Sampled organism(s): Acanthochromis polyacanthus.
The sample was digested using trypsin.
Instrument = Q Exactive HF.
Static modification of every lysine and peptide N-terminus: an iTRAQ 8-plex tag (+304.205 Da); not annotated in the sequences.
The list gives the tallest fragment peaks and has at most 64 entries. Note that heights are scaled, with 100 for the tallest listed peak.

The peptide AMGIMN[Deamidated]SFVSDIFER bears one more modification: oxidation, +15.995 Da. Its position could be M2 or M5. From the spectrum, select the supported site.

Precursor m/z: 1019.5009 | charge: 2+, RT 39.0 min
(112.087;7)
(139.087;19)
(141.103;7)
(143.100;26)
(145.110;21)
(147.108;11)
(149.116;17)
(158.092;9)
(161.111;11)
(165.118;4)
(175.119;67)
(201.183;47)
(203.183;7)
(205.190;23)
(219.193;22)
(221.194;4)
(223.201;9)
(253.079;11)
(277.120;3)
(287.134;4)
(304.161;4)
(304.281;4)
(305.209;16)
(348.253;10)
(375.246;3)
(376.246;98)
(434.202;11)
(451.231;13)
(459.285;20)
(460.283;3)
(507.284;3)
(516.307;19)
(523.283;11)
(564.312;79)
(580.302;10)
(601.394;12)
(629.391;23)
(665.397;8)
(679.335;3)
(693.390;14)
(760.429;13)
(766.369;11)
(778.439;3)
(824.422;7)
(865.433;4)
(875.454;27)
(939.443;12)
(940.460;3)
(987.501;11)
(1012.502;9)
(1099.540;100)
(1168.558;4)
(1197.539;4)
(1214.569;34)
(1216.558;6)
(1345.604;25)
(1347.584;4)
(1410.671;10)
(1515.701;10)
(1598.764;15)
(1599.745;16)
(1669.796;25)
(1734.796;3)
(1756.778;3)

For b2 at 523.283, b4 at 693.390 and y11 at 1345.604, M2 gives a match and placement on M5 gives none. With the modification at M2, the peptide reads AM[Oxidation]GIMN[Deamidated]SFVSDIFER.

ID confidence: 99%
Ions assigned:
1099.540: y9
376.246: b1
564.312: y4
175.119: y1
1214.569: y10
875.454: b6-CH4SO
1345.604: y11
629.391: b4-CH4SO
459.285: b2-CH4SO
516.307: b3-CH4SO
305.209: tag ion
693.390: b4
760.429: b5-CH4SO
451.231: y3
939.443: b6
766.369: y6
434.202: y3-NH3
523.283: b2
987.501: parent-CH4SO^2
348.253: a1
1515.701: y13
580.302: b3
1012.502: y8
158.092: y1-NH3
665.397: a4
112.087: R-NH3 immonium
824.422: b5
287.134: y2-NH3
865.433: y7
1197.539: y10-NH3
304.161: y2
679.335: y5